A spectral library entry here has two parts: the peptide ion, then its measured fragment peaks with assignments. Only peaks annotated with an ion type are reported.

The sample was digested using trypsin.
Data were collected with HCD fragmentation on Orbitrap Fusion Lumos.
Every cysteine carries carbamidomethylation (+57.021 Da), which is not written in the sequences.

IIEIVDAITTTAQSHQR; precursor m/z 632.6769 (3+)
<peaks>
[175.12, 0.060] <y_1>
[197.13, 0.052] <internal-IT-H2O>
[199.18, 1.000] <a_2>
[215.10, 0.059] <internal-VD>
[215.14, 0.228] <internal-IT>
[225.12, 0.034] <internal-IE-H2O>
[227.17, 0.318] <b_2>
[243.13, 0.208] <internal-IE>
[286.14, 0.140] <internal-VDA>
[300.15, 0.036] <internal-DAI>
[303.18, 0.068] <y_2>
[328.19, 0.049] <internal-IVD>
[356.22, 0.302] <b_3>
[399.22, 0.077] <internal-IVDA>
[401.20, 0.029] <internal-DAIT>
[440.24, 0.052] <y_3>
[441.31, 0.029] <a_4>
[457.23, 0.045] <internal-EIVD>
[464.73, 0.029] <y_8++>
[469.30, 0.045] <b_4>
[515.26, 0.104] <y_9++>
[527.27, 0.116] <y_4>
[571.80, 0.071] <y_10++>
[607.32, 0.089] <y_11++>
[655.33, 0.140] <y_5>
[664.83, 0.196] <y_12++>
[705.36, 0.034] <y_13-H2O++>
[714.36, 0.209] <y_13++>
[726.36, 0.214] <y_6>
[770.91, 0.156] <y_14++>
[826.42, 0.073] <y_15-H2O++>
[827.41, 0.295] <y_7>
[835.43, 0.301] <y_15++>
[891.97, 0.037] <y_16++>
[892.47, 0.051] <y_16++ isotope>
[911.44, 0.023] <y_8-NH3>
[928.46, 0.360] <y_8>
[1011.50, 0.025] <y_9-H2O>
[1012.48, 0.038] <y_9-NH3>
[1029.50, 0.879] <y_9>
[1142.59, 0.240] <y_10>
[1213.63, 0.102] <y_11>
[1328.65, 0.187] <y_12>
[1427.71, 0.066] <y_13>
</peaks>
Reliability: 99%

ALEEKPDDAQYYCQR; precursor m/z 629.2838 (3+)
<peaks>
[157.13, 0.918] <a_2>
[175.12, 0.304] <y_1>
[303.18, 0.347] <y_2>
[463.21, 0.541] <y_3>
[626.27, 0.869] <y_4>
[789.33, 1.000] <y_5>
[851.36, 0.351] <y_13++>
[1097.51, 0.268] <b_10>
[1315.54, 0.354] <y_10>
</peaks>
Reliability: 99%

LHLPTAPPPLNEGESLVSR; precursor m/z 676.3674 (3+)
<peaks>
[173.13, 0.353] <internal-SL-CO>
[175.12, 0.133] <y_1>
[201.12, 0.113] <internal-SL>
[244.09, 0.082] <internal-NE>
[251.15, 0.411] <b_2>
[262.15, 0.074] <y_2>
[361.22, 0.111] <y_3>
[364.23, 0.566] <b_3>
[365.72, 0.612] <b_7++>
[383.23, 0.073] <internal-LPTA>
[414.24, 0.454] <b_8++>
[462.77, 0.161] <b_9++>
[561.33, 0.328] <y_5>
[600.82, 0.072] <y_11++>
[605.38, 0.134] <a_6>
[615.36, 0.172] <b_6-H2O>
[633.37, 1.000] <b_6>
[648.33, 0.080] <internal-PPPLNE>
[649.34, 0.529] <y_12++>
[669.36, 0.106] <b_13++>
[689.36, 0.119] <y_13-NH3++>
[690.38, 0.154] <y_6>
[697.87, 0.750] <y_13++>
[730.42, 0.131] <b_7>
[747.40, 0.843] <y_7>
[876.44, 0.295] <y_8>
[990.48, 0.685] <y_9>
[1037.61, 0.096] <b_10>
[1103.56, 0.183] <y_10>
[1183.60, 0.127] <y_11-NH3>
[1200.62, 0.552] <y_11>
[1297.67, 0.178] <y_12>
</peaks>
Reliability: 99%

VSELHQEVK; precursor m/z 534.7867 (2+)
<peaks>
[102.05, 0.058] <E immonium>
[110.07, 0.080] <H immonium>
[129.10, 0.201] <y_1-H2O>
[130.09, 0.167] <y_1-NH3>
[147.11, 0.346] <y_1>
[159.11, 0.225] <a_2>
[169.10, 0.073] <b_2-H2O>
[187.11, 0.219] <b_2>
[217.08, 0.064] <internal-SE>
[228.17, 0.035] <y_2-H2O>
[246.18, 0.351] <y_2>
[266.12, 0.040] <internal-HQ>
[298.14, 0.250] <b_3-H2O>
[316.15, 0.145] <b_3>
[320.67, 0.046] <y_5++>
[330.16, 0.034] <internal-SEL>
[375.22, 0.051] <y_3>
[377.22, 0.151] <y_6++>
[380.19, 0.031] <internal-ELH>
[395.17, 0.039] <internal-HQE>
[401.24, 0.029] <a_4>
[429.23, 0.043] <b_4>
[432.73, 0.167] <y_7-H2O++>
[441.74, 0.162] <y_7++>
[467.22, 0.040] <internal-SELH>
[476.25, 0.067] <y_8-H2O++>
[485.25, 1.000] <y_8++>
[494.23, 0.079] <internal-HQEV>
[503.28, 0.226] <y_4>
[508.25, 0.044] <internal-ELHQ>
[525.78, 0.153] <parent-H2O++>
[538.30, 0.075] <a_5>
[548.28, 0.032] <b_5-H2O>
[566.29, 0.121] <b_5>
[640.34, 0.650] <y_5>
[694.35, 0.063] <b_6>
[753.42, 0.393] <y_6>
[795.40, 0.046] <a_7>
[805.38, 0.032] <b_7-H2O>
[823.39, 0.483] <b_7>
[864.46, 0.053] <y_7-H2O>
[882.47, 0.425] <y_7>
[922.46, 0.219] <b_8>
[951.49, 0.039] <y_8-H2O>
[969.50, 0.623] <y_8>
</peaks>
Reliability: 99%

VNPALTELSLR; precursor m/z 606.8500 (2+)
<peaks>
[141.10, 0.154] <internal-PA-CO>
[169.10, 0.301] <internal-PA>
[175.12, 0.082] <y_1>
[186.12, 0.055] <a_2>
[197.09, 0.120] <b_2-NH3>
[201.12, 0.024] <internal-LS>
[212.10, 0.025] <internal-NP>
[214.12, 0.274] <b_2>
[282.18, 0.123] <internal-PAL>
[283.14, 0.032] <internal-NPA>
[288.20, 0.027] <y_2>
[294.14, 0.026] <b_3-NH3>
[311.17, 0.046] <b_3>
[354.21, 0.027] <a_4>
[365.18, 0.066] <b_4-NH3>
[375.23, 0.073] <y_3>
[382.21, 0.068] <b_4>
[383.23, 0.031] <internal-PALT>
[396.22, 0.029] <internal-NPAL>
[478.27, 0.029] <b_5-NH3>
[488.32, 0.124] <y_4>
[491.29, 0.088] <y_9-H2O++>
[495.29, 0.029] <b_5>
[500.29, 1.000] <y_9++>
[512.27, 0.029] <internal-PALTE>
[557.32, 0.042] <y_10++>
[598.33, 0.042] <parent-NH3++>
[617.36, 0.172] <y_5>
[718.41, 0.583] <y_6>
[831.49, 0.638] <y_7>
[902.53, 0.303] <y_8>
[999.58, 0.981] <y_9>
[1113.62, 0.031] <y_10>
</peaks>
Reliability: 99%